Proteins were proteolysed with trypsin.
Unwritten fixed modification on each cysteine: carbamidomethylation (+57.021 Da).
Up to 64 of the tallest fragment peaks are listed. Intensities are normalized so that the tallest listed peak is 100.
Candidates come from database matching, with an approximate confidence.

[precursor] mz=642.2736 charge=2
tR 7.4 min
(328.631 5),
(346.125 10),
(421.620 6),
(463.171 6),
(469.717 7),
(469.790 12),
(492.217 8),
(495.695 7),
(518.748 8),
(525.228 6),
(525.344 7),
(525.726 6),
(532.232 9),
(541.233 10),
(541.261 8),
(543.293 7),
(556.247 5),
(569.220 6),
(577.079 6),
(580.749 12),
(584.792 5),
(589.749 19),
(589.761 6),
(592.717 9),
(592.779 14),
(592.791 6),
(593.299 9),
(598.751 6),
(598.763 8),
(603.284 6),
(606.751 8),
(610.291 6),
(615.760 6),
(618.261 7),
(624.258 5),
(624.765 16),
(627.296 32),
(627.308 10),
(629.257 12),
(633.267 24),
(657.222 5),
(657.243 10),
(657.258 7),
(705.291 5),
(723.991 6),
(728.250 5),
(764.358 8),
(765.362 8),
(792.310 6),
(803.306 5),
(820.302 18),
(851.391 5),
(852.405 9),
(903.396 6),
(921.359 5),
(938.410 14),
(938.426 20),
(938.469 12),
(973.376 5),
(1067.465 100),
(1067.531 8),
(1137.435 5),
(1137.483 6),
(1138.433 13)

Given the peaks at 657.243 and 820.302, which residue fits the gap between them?
The match is tyrosine (Y): gap 163.059, residue mass 163.063.

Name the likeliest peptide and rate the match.
SEESSHYSTEK (confident, 99%)

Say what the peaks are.
1067.465 y9, 627.296 y5, 633.267 prec-H2O++, 938.426 y8, 589.749 y10-H2O++, 820.302 b7, 629.257 a6, 657.243 b6, 346.125 b3, 764.358 y6, 598.763 y10++, 469.717 y8++, 495.695 b9-H2O++, 525.726 y9-NH3++, 569.220 b10++, 525.228 y9-H2O++, 1137.435 b10, 851.391 y7

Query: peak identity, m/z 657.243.
The ion at m/z 657.243 is b6, corresponding to the first 6 residues (SEESSH), charge 1+.

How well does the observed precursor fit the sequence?
Calc. m/z 642.2729, error +1.0 ppm.